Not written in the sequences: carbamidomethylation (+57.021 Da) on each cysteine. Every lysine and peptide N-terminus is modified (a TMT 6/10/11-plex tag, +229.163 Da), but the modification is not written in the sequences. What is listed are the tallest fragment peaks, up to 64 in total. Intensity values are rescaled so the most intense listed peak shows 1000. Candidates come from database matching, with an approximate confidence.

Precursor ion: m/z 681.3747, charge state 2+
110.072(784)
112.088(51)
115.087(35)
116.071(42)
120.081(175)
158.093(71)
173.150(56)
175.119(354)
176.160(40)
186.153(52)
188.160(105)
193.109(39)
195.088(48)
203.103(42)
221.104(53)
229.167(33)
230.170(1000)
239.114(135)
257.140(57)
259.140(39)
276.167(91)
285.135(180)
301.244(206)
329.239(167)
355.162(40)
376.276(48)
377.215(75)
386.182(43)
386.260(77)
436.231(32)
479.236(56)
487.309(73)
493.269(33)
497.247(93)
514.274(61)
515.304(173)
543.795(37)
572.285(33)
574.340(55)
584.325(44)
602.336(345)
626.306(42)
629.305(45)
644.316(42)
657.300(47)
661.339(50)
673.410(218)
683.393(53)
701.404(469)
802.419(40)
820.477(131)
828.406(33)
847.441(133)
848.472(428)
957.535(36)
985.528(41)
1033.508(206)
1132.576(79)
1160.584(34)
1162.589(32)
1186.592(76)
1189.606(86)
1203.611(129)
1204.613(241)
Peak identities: 175.12 y1 +R, 276.17 y2 +T, 377.22 y3 +T, 514.27 y4 +H, 661.34 y5 +F, 847.44 y7 +SV, 1033.51 y9 +GE, 329.24 b1 +V, 386.26 b2 +G, 515.30 b3 +E, 602.34 b4 +S, 701.40 b5 +V, 848.47 b6 +F, 985.53 b7 +H, 493.27 b7^2+, 543.80 b8^2+ +T, 158.09 y1-NH3, 259.14 y2-NH3, 497.25 y4-NH3, 644.32 y5-NH3, 584.33 b4-H2O, 683.39 b5-H2O, 301.24 a1, 487.31 a3, 574.34 a4, 673.41 a5, 820.48 a6, 957.54 a7, 203.10 internal TT, 221.10 internal HT-H2O, 239.11 internal HT, 257.14 internal FH-CO, 285.14 internal FH, 386.18 internal FHT, 110.07 imm(H), 112.09 imm(R-NH3), 120.08 imm(F), 230.17 cleaved tag
Sequences that fit:
1. VGESVFHTTR (secure, 99%)
Modifications: only the fixed ones; Molecular formula: C57[13C]4H97N16[15N]O18; Calculated mass: 1360.7302 Da; Share of listed intensity explained: 80%; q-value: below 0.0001; Source protein: NADH dehydrogenase [ubiquinone] 1 alpha subcomplex subunit 13 (Ndufa13, Q9ERS2); Residues the ladder does not order: none

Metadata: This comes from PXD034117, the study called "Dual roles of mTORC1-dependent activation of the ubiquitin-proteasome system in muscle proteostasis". This sample is of Mus musculus origin. Gastrocnemius or tibialis anterior lysed in SDC, trypsin digested, TMT 10-plex labeled, high-pH fractionated into 12 fractions; nanoLC (EASY-nLC 1000, C18, 90 min gradient) on Q Exactive HF, HCD. Conditions of this sample: material: skeletal muscle. The proteins had been digested by trypsin. The instrument used was Q Exactive HF.